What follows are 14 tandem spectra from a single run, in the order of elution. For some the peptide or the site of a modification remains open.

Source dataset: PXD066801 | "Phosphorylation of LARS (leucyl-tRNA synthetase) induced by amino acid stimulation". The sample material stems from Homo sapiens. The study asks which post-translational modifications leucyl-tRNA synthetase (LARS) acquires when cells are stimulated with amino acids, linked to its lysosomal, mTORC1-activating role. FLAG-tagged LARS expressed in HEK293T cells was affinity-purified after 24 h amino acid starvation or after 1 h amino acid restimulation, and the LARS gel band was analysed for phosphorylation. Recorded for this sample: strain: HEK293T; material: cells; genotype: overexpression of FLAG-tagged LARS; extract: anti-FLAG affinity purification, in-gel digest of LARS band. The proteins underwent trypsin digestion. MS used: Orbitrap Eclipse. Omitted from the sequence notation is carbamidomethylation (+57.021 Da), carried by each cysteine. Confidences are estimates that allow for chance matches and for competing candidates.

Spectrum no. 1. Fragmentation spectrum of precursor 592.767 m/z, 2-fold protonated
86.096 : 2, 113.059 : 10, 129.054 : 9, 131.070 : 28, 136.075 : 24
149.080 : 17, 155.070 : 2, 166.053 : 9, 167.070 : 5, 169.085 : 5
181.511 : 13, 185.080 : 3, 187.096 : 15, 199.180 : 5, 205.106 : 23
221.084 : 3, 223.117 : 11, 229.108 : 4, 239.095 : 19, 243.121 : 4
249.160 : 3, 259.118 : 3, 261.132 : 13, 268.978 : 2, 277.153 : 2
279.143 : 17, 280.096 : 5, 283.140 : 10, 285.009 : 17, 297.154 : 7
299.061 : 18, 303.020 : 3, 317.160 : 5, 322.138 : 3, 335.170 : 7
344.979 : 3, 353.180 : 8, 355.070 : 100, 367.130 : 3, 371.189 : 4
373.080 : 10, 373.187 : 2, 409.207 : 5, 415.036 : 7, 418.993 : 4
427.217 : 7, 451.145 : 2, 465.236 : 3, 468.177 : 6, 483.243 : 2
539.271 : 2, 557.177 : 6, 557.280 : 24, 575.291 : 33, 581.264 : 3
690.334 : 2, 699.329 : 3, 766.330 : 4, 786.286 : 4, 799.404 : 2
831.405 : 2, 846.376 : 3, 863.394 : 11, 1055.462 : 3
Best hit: SAYPGQITSNM(+15.99), good, 90%
Assignments:
mz,ion
166.053,y1
280.096,y2
367.130,y3
468.177,y4
581.264,y5
766.330,y7
863.394,y8
322.138,b3
451.145,y4-NH3
846.376,y8-NH3
86.096,imm(L/I)
136.075,imm(Y)

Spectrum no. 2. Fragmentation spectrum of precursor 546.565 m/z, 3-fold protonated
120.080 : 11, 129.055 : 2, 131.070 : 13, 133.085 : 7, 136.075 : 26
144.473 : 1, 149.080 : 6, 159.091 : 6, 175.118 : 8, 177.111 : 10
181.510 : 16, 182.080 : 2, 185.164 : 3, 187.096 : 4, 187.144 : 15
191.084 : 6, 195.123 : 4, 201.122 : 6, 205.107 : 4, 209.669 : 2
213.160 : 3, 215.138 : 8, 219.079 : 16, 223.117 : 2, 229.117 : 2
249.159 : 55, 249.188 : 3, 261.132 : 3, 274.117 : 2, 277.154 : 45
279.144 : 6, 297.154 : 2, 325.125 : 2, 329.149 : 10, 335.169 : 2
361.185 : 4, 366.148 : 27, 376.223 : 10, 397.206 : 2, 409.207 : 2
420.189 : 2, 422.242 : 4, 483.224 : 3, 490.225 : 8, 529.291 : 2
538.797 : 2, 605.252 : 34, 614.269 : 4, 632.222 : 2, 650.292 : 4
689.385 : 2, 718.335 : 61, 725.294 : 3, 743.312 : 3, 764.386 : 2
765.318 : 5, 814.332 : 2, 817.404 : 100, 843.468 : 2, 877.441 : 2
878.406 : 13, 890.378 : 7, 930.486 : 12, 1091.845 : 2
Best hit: WSCSQVFEGHTHY, good, 85%
Assignments:
mz,ion
182.080,y1
420.189,y3
614.269,y5
743.312,y6
890.378,y7
274.117,b2
725.294,y6-H2O
632.222,b5-NH3
120.080,imm(F)
136.075,imm(Y)
159.091,imm(W)

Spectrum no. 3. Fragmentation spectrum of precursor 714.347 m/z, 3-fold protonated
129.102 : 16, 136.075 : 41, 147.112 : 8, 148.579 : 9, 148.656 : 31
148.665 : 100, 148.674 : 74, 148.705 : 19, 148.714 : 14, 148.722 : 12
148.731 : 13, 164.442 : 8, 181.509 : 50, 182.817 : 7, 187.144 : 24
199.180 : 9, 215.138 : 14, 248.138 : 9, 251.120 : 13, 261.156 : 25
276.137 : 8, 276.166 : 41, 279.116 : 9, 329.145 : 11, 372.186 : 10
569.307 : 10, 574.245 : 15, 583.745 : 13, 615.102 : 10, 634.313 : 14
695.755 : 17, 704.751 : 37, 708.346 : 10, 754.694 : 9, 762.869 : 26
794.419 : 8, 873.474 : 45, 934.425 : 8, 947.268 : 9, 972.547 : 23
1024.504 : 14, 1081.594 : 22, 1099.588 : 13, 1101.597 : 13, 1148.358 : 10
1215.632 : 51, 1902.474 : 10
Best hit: QFNNLGNTDINYIKDDTR, good, 90%
Assignments:
mz,ion
276.166,y2
634.313,y5
1024.504,y8
569.307,y9^2
762.869,y13^2
276.137,b2
248.138,a2
708.346,p-H2O^3
136.075,imm(Y)

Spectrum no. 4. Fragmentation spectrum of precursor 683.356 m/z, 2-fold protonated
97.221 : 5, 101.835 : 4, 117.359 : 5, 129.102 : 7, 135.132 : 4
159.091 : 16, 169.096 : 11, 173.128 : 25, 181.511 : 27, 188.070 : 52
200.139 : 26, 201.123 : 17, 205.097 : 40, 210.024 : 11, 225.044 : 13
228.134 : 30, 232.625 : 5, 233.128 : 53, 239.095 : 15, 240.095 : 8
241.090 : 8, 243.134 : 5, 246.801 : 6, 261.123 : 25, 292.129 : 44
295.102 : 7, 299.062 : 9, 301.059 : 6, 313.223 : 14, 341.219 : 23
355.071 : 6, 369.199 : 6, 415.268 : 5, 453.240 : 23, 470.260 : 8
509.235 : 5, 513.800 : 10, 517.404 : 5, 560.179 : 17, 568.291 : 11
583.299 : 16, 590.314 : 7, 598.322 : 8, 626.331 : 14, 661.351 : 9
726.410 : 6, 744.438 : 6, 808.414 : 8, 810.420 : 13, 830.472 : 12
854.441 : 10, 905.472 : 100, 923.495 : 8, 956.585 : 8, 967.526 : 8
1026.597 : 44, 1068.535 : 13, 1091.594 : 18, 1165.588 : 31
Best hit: SLPYPFASEINK, firm, 99%
Assignments:
mz,ion
590.314,y5
661.351,y6
808.414,y7
905.472,y8
453.240,y8^2
1068.535,y9
1165.588,y10
583.299,y10^2
201.123,b2
129.102,y1-H2O
173.128,a2

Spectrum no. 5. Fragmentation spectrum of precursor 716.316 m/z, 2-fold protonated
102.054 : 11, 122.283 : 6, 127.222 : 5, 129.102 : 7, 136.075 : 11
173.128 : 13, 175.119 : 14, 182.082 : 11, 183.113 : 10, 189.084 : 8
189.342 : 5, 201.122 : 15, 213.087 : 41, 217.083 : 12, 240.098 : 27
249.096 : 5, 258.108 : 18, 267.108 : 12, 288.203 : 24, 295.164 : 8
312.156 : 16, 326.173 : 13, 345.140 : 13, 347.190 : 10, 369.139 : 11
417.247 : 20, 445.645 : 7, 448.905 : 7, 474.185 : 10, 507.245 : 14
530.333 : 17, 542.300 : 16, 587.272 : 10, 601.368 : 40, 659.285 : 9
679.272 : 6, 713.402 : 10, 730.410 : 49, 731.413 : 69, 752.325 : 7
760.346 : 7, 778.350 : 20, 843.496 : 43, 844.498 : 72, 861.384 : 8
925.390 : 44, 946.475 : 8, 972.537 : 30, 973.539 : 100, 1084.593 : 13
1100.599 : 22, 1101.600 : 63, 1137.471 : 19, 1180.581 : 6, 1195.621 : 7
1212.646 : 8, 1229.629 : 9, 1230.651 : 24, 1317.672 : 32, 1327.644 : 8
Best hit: EHPWEVM(+15.99)PDLY, good, 85%
Assignments:
mz,ion
182.082,y1
295.164,y2
507.245,y4
267.108,b2
679.272,b5
778.350,b6
925.390,b7
1137.471,b9
249.096,b2-H2O
760.346,b6-H2O
861.384,b7-CH4SO
102.054,a1
136.075,imm(Y)

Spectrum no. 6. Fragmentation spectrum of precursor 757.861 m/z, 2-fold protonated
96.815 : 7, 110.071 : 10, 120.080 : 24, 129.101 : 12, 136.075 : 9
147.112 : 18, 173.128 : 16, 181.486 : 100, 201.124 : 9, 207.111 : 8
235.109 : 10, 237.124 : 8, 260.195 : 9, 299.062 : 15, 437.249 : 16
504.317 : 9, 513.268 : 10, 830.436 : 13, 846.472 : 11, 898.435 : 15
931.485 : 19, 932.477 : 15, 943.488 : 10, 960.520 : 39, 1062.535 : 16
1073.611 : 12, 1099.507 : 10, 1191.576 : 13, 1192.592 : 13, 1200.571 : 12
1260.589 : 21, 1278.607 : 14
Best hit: DRLSASSLTMESFA, good, 90%
Assignments:
mz,ion
237.124,y2
830.436,b8
931.485,b9
1062.535,b10
1191.576,b11
1278.607,b12
1260.589,b12-H2O
120.080,imm(F)

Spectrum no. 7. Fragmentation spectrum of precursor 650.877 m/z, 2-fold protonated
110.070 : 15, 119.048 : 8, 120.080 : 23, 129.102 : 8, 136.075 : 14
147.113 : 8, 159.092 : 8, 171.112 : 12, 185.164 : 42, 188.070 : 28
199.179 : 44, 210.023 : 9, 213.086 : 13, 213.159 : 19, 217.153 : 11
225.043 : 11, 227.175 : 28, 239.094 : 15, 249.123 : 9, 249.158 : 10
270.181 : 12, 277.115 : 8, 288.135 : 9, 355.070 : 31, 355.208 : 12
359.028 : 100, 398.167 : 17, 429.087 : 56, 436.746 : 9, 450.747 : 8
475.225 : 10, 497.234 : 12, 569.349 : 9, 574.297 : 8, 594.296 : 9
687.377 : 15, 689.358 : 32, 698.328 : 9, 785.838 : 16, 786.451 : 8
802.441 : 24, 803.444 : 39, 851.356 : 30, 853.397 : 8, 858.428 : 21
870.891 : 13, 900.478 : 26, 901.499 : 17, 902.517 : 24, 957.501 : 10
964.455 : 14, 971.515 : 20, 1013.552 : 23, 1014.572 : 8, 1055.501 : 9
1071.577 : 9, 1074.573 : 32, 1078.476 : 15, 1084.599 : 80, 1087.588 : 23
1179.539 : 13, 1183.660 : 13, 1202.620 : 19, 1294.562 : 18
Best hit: IISSDRDLLAVV, tentative, 55%
Assignments:
mz,ion
217.153,y2
1074.573,y10
227.175,b2
900.478,b8
450.747,b8^2
1013.552,b9
1084.599,b10
1183.660,b11
270.181,y3-H2O
199.179,a2

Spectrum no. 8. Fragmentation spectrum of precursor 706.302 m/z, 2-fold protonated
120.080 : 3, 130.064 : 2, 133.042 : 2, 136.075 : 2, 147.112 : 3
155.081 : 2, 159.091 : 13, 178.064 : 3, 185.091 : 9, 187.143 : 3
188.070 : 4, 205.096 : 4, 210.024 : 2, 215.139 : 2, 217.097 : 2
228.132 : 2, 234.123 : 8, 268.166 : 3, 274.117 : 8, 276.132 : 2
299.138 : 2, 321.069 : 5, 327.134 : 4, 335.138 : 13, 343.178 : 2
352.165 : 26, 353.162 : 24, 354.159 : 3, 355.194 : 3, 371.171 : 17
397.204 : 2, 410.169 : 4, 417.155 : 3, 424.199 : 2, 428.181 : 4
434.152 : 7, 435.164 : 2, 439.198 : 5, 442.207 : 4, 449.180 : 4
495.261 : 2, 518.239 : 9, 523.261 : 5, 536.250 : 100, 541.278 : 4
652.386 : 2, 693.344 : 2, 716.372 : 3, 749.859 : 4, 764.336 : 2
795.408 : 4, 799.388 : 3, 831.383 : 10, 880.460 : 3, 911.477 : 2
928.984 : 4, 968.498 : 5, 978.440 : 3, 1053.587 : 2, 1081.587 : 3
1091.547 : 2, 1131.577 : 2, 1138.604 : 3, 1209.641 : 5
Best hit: CCLFPFGLHCT, tentative, 55%
Assignments:
mz,ion
417.155,y3
831.383,y7
321.069,b2
434.152,b3
133.042,a1
120.080,imm(F)

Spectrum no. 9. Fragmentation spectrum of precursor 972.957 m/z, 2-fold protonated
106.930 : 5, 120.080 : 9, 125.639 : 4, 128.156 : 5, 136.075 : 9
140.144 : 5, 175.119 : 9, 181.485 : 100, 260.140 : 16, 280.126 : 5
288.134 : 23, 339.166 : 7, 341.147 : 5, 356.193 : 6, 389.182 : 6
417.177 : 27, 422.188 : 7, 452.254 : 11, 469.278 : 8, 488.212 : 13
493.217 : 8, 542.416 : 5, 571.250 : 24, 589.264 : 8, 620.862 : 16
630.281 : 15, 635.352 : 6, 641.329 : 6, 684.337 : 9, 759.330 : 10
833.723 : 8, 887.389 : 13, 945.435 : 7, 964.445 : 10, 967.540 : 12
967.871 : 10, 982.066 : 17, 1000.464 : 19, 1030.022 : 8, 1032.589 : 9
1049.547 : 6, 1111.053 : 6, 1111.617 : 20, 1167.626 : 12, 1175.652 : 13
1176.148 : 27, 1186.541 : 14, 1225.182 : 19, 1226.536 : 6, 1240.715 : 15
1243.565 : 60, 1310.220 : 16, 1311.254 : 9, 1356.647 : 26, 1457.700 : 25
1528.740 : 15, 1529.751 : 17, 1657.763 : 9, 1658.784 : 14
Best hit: (+26.02)-NFEATLGWLQEHACSR, good, 85%
Assignments:
mz,ion
175.119,y1
422.188,y3
493.217,y4
630.281,y5
759.330,y6
887.389,y7
1000.464,y8
1186.541,y9
1243.565,y10
1356.647,y11
1457.700,y12
1528.740,y13
1657.763,y14
288.134,b2
417.177,b3
488.212,b4
589.264,b5
945.435,b8
1226.536,y10-NH3
571.250,b5-H2O
684.337,b6-H2O
260.140,a2
389.182,a3
964.445,p-NH3^2
120.080,imm(F)
1529.751,y13 iso1

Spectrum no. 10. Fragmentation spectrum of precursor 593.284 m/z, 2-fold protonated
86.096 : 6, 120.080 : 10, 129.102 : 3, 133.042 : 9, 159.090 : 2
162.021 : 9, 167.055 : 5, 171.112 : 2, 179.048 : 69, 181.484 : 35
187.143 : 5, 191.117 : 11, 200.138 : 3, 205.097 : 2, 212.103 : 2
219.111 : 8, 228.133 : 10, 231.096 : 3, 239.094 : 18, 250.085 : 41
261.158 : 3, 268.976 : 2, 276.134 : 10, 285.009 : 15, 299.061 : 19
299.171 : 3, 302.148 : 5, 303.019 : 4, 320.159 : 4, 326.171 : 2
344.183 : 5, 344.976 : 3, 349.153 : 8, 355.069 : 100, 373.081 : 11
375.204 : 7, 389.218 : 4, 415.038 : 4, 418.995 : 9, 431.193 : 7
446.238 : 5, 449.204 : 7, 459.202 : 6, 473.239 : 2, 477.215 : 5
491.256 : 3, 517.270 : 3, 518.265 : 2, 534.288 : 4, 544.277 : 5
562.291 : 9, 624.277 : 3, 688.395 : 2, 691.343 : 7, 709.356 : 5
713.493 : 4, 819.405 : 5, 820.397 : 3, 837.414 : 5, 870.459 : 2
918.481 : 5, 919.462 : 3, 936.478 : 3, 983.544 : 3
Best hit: AFTELFQVAC, firm, 99%
Assignments:
mz,ion
179.048,y1
250.085,y2
349.153,y3
477.215,y4
624.277,y5
219.111,b2
320.159,b3
449.204,b4
562.291,b5
709.356,b6
837.414,b7
936.478,b8
459.202,y4-H2O
302.148,b3-H2O
431.193,b4-H2O
544.277,b5-H2O
691.343,b6-H2O
819.405,b7-H2O
820.397,b7-NH3
918.481,b8-H2O
919.462,b8-NH3
191.117,a2
534.288,a5
171.112,internal-VA
200.138,internal-QV-CO
228.133,internal-QV
231.096,internal-TE
261.158,internal-LF
276.134,internal-FQ
299.171,internal-QVA
326.171,internal-TEL-H2O
344.183,internal-TEL
375.204,internal-FQV
389.218,internal-LFQ
446.238,internal-FQVA
86.096,imm(L/I)
120.080,imm(F)
133.042,imm(C(cam))

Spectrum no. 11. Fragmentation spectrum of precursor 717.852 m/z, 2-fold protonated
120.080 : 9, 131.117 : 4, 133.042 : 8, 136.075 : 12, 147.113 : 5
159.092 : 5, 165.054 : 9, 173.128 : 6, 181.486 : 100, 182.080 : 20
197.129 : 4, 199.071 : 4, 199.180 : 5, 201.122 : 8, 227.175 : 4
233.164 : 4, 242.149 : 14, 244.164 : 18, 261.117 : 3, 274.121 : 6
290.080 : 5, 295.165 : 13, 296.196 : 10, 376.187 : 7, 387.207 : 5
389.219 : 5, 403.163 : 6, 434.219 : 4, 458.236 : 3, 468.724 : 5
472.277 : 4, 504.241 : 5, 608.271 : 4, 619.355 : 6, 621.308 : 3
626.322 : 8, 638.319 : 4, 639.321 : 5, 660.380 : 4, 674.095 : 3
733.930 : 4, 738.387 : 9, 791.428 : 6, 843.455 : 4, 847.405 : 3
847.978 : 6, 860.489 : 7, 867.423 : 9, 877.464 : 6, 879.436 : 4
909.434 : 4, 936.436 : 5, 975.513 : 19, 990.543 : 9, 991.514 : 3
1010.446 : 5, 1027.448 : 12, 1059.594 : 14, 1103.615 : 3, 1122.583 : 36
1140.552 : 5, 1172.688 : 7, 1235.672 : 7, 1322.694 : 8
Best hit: LQFSYVECLLY, firm, 99%
Assignments:
mz,ion
182.080,y1
295.165,y2
242.149,b2
389.219,b3
639.321,b5
738.387,b6
867.423,b7
1027.448,b8
1140.552,b9
458.236,b4-H2O
621.308,b5-H2O
1010.446,b8-NH3
387.207,internal-CLL
403.163,internal-ECL
120.080,imm(F)
133.042,imm(C(cam))
136.075,imm(Y)

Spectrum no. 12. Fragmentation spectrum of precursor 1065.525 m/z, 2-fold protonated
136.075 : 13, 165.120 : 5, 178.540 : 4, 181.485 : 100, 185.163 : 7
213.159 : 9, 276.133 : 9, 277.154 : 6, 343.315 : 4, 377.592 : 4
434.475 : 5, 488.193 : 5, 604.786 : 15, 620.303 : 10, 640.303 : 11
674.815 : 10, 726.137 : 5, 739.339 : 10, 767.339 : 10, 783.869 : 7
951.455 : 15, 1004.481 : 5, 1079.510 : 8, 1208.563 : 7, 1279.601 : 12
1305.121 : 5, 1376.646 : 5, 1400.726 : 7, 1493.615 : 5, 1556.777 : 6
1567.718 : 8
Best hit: FQSSAVM(+15.99)ALQEASEAYLVGL, good, 90%
Assignments:
mz,ion
276.133,b2
620.303,b6
767.339,b7
951.455,b9
1079.510,b10
1208.563,b11
1279.601,b12
739.339,a7
136.075,imm(Y)

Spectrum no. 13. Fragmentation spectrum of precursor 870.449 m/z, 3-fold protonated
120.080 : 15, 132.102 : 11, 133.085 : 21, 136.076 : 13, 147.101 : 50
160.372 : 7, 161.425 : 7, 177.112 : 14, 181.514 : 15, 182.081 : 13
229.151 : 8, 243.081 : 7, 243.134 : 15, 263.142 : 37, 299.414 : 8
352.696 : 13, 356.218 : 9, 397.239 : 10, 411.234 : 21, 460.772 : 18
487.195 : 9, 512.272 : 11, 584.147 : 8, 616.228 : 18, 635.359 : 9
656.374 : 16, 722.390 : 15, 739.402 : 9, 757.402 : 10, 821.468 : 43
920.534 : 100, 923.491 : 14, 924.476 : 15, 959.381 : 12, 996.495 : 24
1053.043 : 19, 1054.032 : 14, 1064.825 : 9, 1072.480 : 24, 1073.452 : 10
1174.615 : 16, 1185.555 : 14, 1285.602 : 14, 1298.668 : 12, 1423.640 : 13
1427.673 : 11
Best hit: GPRPVQSVVPEMEESGAQLLLEML, good, 90%
Assignments:
mz,ion
132.102,y1
263.142,y2
635.359,b6
722.390,b7
821.468,b8
411.234,b8^2
920.534,b9
460.772,b9^2
996.495,b19^2
1053.043,b20^2
352.696,b7-H2O^2
356.218,internal-LLE
616.228,internal-PEMEE

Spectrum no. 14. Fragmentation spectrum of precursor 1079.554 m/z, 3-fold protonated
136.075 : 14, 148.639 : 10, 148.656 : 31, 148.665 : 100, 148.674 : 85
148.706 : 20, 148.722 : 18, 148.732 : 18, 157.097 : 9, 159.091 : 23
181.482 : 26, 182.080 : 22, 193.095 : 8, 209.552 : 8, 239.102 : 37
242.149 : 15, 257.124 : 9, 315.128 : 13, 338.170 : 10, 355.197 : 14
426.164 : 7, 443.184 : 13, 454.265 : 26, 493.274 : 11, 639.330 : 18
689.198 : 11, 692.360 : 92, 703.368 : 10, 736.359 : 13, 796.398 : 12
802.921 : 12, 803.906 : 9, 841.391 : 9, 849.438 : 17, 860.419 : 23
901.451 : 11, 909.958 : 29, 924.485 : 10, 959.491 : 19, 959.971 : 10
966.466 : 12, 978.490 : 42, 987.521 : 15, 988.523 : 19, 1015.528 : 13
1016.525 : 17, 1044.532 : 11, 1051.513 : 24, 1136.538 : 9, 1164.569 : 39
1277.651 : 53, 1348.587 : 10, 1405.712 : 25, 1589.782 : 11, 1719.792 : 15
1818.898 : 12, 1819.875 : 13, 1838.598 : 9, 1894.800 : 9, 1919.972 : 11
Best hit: LIHEQDLEWLQQADVVVAEVTQPSLGVGY, firm, 99%
Assignments:
mz,ion
182.080,y1
239.102,y2
338.170,y3
692.360,y7
493.274,b4
736.359,b6
849.438,b7
978.490,b8
1164.569,b9
1277.651,b10
639.330,b10^2
1405.712,b11
703.368,b11^2
860.419,b14^2
1818.898,b15
909.958,b15^2
959.491,b16^2
1044.532,b18^2
901.451,b15-NH3^2
157.097,internal-GV
242.149,internal-LQ
257.124,internal-QQ
315.128,internal-QAD
355.197,internal-PSLG
454.265,internal-PSLGV
136.075,imm(Y)
159.091,imm(W)